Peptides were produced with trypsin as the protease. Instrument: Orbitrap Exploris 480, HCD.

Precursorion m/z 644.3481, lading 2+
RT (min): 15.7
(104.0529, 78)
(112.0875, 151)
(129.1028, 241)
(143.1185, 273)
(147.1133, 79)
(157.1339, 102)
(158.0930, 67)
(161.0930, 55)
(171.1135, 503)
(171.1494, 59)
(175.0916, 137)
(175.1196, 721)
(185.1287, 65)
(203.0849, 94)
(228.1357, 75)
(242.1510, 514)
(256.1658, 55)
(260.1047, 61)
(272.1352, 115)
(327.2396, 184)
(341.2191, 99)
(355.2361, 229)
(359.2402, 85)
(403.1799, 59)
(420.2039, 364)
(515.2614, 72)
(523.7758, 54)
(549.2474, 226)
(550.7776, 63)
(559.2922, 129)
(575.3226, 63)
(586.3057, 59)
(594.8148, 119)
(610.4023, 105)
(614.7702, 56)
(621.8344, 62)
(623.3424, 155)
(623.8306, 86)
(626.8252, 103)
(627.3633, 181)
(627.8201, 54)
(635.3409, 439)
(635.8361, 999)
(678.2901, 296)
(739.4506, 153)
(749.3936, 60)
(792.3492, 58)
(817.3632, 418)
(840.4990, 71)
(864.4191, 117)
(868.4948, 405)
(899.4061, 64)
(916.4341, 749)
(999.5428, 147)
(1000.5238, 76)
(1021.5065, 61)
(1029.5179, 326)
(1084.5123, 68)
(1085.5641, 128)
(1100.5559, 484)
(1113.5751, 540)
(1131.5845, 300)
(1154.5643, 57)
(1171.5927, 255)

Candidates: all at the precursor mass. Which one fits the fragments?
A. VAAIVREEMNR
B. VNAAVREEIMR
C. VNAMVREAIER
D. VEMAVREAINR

Candidate A. The counts of b and y ions that match are 15 for A, 3 for B, 4 for C and 4 for D.

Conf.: secure, 99%
Peak identities: imm(M) 104.0529, imm(R-NH3) 112.0875, a2 143.1185, internal-AI-CO 157.1339, y1-NH3 158.0930, b2 171.1135, y1 175.1196, internal-AI 185.1287, b3 242.1510, internal-AAI 256.1658, y2-NH3 272.1352, a4 327.2396, b4 355.2361, y3-NH3 403.1799, y3 420.2039, y8-NH3 2+ 515.2614, y8 2+ 523.7758, y4 549.2474, y9-NH3 2+ 550.7776, y9 2+ 559.2922, y10-NH3 2+ 586.3057, y10 2+ 594.8148, b6 610.4023, parent-H2O 2+ 635.3409, parent-NH3 2+ 635.8361, y5 678.2901, b7 739.4506, y6-NH3 817.3632, a8 840.4990, b8 868.4948, y7-NH3 916.4341, b9 999.5428, y8-NH3 1029.5179, y9-NH3 1100.5559, b10 1113.5751, y10-NH3 1171.5927